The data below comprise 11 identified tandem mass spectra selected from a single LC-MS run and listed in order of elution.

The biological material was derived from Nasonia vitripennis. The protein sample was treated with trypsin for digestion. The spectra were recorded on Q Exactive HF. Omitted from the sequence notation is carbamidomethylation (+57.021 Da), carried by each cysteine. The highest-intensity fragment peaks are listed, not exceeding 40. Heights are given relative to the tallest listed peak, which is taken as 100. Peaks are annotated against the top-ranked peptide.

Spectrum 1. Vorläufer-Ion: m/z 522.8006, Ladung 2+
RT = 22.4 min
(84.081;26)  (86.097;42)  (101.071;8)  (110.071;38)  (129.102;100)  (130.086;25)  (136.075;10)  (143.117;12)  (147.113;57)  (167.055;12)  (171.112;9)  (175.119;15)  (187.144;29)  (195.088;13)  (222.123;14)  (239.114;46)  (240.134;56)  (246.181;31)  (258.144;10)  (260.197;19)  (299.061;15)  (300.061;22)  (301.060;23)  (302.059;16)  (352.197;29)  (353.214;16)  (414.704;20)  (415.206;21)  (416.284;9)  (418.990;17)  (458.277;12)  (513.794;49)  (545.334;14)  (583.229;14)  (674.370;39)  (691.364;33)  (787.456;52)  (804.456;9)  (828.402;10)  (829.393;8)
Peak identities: 147.113 y1 +K | 260.197 y2 +I | 416.284 y4 +GV | 545.334 y5 +E | 674.370 y6 +E | 787.456 y7 +I | 458.277 y8++ +K | 258.144 b2 +EK | 129.102 y1-H2O | 130.086 y1-NH3 | 240.134 b2-H2O | 353.214 b3-H2O | 513.794 parent-H2O++ | 84.081 K-NH3 immonium | 86.097 L/I immonium
First choice: EKIEEGVIK
How sure: very high
Precursor error: +0.4 ppm
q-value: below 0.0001
From protein: NADP-dependent oxidoreductase domain-containing protein (A0A7M7GH43)
Position in protein: 62-70

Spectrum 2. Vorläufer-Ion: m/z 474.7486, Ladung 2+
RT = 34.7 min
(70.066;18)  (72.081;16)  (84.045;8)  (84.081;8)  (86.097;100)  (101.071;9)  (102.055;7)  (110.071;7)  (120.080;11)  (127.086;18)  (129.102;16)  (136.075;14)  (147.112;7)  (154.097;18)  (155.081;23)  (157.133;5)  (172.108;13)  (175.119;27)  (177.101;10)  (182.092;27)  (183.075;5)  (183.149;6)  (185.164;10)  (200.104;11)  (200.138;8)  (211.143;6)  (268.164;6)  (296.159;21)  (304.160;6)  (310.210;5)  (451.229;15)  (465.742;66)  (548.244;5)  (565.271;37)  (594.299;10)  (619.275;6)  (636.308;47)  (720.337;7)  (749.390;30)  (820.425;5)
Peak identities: 175.119 y1 +R | 304.160 y2 +E | 451.229 y3 +F | 565.271 y4 +N | 636.308 y5 +A | 749.390 y6 +L | 820.425 y7 +A | 200.104 b2 +QA | 548.244 y4-NH3 | 619.275 y5-NH3 | 182.092 b2-H2O | 183.075 b2-NH3 | 296.159 b3-NH3 | 101.071 a1 | 172.108 a2 | 465.742 parent-H2O++ | 84.045 E-H2O immonium | 86.097 L/I immonium | 102.055 E immonium | 120.080 F immonium
First choice: QALANFER
How sure: very high
Precursor error: +0.2 ppm
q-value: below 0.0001

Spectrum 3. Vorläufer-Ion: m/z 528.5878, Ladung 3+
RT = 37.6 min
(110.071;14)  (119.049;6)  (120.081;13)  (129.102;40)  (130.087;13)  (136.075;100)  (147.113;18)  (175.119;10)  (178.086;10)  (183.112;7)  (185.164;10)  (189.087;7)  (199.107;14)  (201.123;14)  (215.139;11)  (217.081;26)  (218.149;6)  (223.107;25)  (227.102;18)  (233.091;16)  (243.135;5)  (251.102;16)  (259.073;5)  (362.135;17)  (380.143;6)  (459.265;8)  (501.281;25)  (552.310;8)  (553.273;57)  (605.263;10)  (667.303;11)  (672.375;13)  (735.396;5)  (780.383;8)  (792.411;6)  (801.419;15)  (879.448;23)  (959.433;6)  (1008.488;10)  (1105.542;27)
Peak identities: 147.113 y1 +K | 218.149 y2 +A | 501.281 y4 +PW | 735.396 y6 +PH | 792.411 y7 +G | 879.448 y8 +S | 1008.488 y9 +E | 1105.542 y10 +P | 553.273 y10++ | 251.102 b2 +YS | 380.143 b3 +E | 129.102 y1-H2O | 130.087 y1-NH3 | 201.123 y2-NH3 | 233.091 b2-H2O | 362.135 b3-H2O | 223.107 a2 | 189.087 internal-SE-CO | 199.107 internal-PE-CO | 217.081 internal-SE | 227.102 internal-PE | 605.263 internal-PESGPH | 110.071 H immonium | 136.075 Y immonium
First choice: YSEVPESGPHPWAK
How sure: very high
Precursor error: -0.0 ppm
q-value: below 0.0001
From protein: Dipeptidyl peptidase 3 (100117644, A0A7M7H393)
Position in protein: 693-706

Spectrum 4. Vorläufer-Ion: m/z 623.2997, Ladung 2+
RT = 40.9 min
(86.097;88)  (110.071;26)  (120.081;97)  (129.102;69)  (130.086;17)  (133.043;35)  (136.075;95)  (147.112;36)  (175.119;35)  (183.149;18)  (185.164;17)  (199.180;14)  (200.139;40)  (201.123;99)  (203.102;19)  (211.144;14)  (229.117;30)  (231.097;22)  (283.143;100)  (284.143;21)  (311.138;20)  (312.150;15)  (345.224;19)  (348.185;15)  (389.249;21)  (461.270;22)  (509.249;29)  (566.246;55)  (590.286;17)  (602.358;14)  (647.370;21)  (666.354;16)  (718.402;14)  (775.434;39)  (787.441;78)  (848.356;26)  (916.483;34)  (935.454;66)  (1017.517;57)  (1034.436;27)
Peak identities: 147.112 y1 +K | 348.185 y3 +NS | 461.270 y4 +I | 647.370 y6 +SV | 718.402 y7 +A | 775.434 y8 +G | 935.454 y9 +C | 311.138 b2 +FY | 129.102 y1-H2O | 130.086 y1-NH3 | 283.143 a2 | 86.097 L/I immonium | 120.081 F immonium | 133.043 C(cam) immonium | 136.075 Y immonium
First choice: FYCGASVINSK
How sure: very high
Precursor error: -0.9 ppm
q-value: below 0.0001
From protein: Peptidase S1 domain-containing protein (100116990, A0A7M6UDR1)
Position in protein: 118-128

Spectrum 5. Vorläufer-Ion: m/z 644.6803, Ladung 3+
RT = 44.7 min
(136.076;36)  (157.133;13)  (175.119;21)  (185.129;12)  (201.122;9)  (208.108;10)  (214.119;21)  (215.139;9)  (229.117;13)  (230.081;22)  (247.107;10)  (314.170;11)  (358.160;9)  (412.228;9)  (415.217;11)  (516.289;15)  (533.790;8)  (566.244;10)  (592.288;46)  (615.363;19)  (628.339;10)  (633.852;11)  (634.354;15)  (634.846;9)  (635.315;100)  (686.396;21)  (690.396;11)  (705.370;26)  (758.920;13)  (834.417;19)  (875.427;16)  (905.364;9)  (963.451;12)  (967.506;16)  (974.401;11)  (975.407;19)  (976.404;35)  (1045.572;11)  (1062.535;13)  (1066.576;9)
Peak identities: 175.119 y1 +R | 516.289 y5 | 615.363 y6 +V | 686.396 y7 +A | 412.228 y8++ +H | 967.506 y10 +GS | 1066.576 y11 +V | 533.790 y11++ | 633.852 y13++ +SI | 690.396 y14++ +L | 758.920 y15++ +H | 214.119 b2 +VN | 634.354 y13++ isotope
First choice: VNMAHLSIVGSHAVNGVAR
How sure: very high
Precursor error: +1.6 ppm
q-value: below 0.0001
From protein: Alpha-1,4 glucan phosphorylase (100117812, A0A7M7H8P1)
Position in protein: 440-458

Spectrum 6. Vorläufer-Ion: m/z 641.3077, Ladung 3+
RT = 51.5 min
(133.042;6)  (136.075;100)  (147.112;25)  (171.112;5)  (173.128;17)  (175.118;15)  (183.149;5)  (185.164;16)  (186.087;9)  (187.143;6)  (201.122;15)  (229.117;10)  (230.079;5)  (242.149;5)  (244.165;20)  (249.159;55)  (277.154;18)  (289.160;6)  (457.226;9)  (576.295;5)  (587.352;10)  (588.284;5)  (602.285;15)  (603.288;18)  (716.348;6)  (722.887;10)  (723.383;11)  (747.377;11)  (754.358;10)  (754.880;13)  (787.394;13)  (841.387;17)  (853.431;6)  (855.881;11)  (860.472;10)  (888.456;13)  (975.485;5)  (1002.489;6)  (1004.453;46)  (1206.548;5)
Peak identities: 175.118 y1 +R | 587.352 y5 | 747.377 y6 +C | 860.472 y7 +L | 975.485 y8 +D | 1206.548 y10 +AC | 588.284 b5 | 716.348 b6 +Q | 787.394 b7 +A | 133.042 C(cam) immonium
First choice: HHAEIQACDLCLEIGR
How sure: high
Precursor error: +4.1 ppm
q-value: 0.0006
From protein: 26S proteasome non-ATPase regulatory subunit 2 (A0A7M7G7S1)
Position in protein: 172-187

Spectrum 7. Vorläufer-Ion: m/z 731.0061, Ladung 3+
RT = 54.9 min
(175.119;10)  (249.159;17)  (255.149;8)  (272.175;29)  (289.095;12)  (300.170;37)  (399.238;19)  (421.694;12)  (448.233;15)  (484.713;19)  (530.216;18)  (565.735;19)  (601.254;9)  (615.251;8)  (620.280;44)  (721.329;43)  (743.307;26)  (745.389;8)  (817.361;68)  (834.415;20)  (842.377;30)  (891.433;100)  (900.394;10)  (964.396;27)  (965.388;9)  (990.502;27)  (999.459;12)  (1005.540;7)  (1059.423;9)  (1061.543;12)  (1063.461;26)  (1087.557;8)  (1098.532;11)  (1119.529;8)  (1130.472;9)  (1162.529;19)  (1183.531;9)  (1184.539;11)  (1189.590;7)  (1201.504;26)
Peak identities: 175.119 y1 +R | 448.233 y3 +IC | 620.280 y5 +GD | 721.329 y6 +T | 834.415 y7 +L | 891.433 y8 +G | 990.502 y9 +V | 1061.543 y10 +A | 1189.590 y12 +GA | 615.251 b5 | 743.307 b6 +Q | 842.377 b7 +V | 421.694 b7++ | 1059.423 b9 +CG | 530.216 b9++ | 1130.472 b10 +A | 565.735 b10++ | 1201.504 b11 +A | 601.254 b11++ | 289.095 internal-CGA
First choice: NHAEYQVCGAAVGLTGDICR
How sure: very high
Precursor error: +0.8 ppm
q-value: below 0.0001
Probable co-eluting peptide: WLVVM[+15.9949]PQQECR/2 at m/z 731.35, with 300.170 b2 | 399.238 b3 | 817.361 y6 | 964.396 y7 | 1063.461 y8 | 1162.529 y9

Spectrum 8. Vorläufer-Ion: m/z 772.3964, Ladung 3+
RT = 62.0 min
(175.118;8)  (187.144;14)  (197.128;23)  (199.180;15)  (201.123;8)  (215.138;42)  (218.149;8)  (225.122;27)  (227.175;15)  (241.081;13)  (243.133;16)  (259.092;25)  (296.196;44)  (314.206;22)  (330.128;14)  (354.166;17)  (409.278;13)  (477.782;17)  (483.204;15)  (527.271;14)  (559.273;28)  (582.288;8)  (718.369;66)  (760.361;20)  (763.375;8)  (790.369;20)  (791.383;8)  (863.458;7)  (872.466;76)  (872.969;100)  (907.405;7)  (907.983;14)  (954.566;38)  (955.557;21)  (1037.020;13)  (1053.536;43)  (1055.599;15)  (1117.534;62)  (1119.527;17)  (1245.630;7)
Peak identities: 187.144 y3++ +ILK | 954.566 y8 | 477.782 y8++ | 1055.599 y9 +T | 872.466 y15++ | 907.983 y16++ +A | 1037.020 y18++ +EE | 243.133 b2 +EL | 863.458 y15-H2O++ | 225.122 b2-H2O | 354.166 b3-H2O | 483.204 b4-H2O | 215.138 a2 | 330.128 internal-EEA | 582.288 internal-PEQVQ | 872.969 y15++ isotope
First choice: ELEEAPPDHELTPEQVQILK
How sure: high
Precursor error: -0.8 ppm
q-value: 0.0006
From protein: Uncharacterized protein (100124228, A0A7M7GDQ3)
Position in protein: 42-61

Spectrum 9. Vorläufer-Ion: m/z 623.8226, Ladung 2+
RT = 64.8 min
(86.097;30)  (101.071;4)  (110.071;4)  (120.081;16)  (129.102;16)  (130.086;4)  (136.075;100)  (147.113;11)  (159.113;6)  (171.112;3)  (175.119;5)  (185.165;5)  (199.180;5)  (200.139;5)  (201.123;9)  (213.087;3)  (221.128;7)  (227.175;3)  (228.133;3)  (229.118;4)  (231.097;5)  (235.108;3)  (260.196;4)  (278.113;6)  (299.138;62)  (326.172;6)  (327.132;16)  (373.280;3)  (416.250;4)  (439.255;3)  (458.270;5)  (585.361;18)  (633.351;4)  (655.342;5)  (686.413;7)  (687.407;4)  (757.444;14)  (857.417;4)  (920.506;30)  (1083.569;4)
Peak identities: 147.113 y1 +K | 260.196 y2 +L | 373.280 y3 +L | 585.361 y5 +PD | 686.413 y6 +T | 757.444 y7 +A | 920.506 y8 +Y | 1083.569 y9 +Y | 327.132 b2 +YY | 129.102 y1-H2O | 130.086 y1-NH3 | 299.138 a2 | 199.180 internal-LL-CO | 201.123 internal-DL-CO | 213.087 internal-PD | 227.175 internal-LL | 229.118 internal-DL | 235.108 internal-YA | 326.172 internal-PDL | 439.255 internal-PDLL | 86.097 L/I immonium | 136.075 Y immonium
First choice: YYYATPDLLK
How sure: very high
Precursor error: +2.0 ppm
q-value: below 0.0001
From protein: Multifunctional fusion protein (A0A7M7LJ07)
Position in protein: 98-107

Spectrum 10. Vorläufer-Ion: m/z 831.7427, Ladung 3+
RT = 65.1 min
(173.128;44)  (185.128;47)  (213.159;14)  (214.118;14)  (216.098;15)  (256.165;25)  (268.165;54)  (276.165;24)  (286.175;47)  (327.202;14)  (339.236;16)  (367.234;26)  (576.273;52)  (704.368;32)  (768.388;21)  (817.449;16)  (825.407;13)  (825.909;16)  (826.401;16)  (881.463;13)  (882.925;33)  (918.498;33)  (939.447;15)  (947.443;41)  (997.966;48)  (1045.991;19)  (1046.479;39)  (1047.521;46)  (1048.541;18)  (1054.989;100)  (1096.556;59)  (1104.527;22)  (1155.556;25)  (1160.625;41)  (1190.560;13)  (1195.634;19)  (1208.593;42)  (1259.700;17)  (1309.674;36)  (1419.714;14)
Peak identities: 276.165 y2 +TR | 576.273 y5 +GNE | 704.368 y6 +K | 817.449 y7 +L | 918.498 y8 +T | 1160.625 y10 +LE | 1259.700 y11 +V | 1419.714 y12 +C | 825.407 y14++ +ET | 882.925 y15++ +D | 947.443 y16++ +E | 997.966 y17++ +T | 1054.989 y18++ +N | 1104.527 y19++ +V | 1190.560 y21++ +AT | 185.128 b2 +IA | 286.175 b3 +T | 1045.991 y18-H2O++ | 1046.479 y18-NH3++ | 268.165 b3-H2O | 367.234 b4-H2O | 826.401 b8-H2O | 213.159 internal-VL | 214.118 internal-VN | 216.098 internal-NT | 825.909 y14++ isotope
First choice: IATVNTEDETCVLETLKGNETR
How sure: very high
Precursor error: -0.1 ppm
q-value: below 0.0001
From protein: Peptidase S1 domain-containing protein (A0A7M7HGU3)
Position in protein: 558-579
Probable co-eluting peptide: AAIVNVSQLATYSQAK/2 at m/z 832.46, with 256.165 b3 | 768.388 y7 | 1096.556 y10 | 1195.634 y11 | 1309.674 y12

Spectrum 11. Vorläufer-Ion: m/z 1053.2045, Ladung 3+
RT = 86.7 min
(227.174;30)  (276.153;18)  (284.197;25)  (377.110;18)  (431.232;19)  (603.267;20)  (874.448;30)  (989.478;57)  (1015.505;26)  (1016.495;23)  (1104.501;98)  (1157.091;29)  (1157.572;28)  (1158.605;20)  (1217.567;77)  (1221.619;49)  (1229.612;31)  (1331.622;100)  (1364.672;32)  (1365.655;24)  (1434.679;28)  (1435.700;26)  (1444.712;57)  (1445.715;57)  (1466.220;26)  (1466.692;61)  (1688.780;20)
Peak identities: 276.153 y2 +EK | 874.448 y7 | 989.478 y8 +D | 1104.501 y9 +D | 1217.567 y10 +L | 1331.622 y11 +N | 1444.712 y12 +L | 1157.091 y20++ | 1221.619 y21++ +E | 1466.220 y26++ | 227.174 b2 +LL | 284.197 b3 +G | 431.232 b4 +M[+15.9949] | 1015.505 b10 | 377.110 internal-GM[+15.9949]GD | 1445.715 y12 isotope
First choice: LLGM[+15.9949]GDIEGLIDKVNELNLDDNEELLEK
How sure: high
Precursor error: +5.3 ppm
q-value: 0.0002
From protein: Signal recognition particle 54 kDa protein (A0A7M7QI41)
Position in protein: 294-321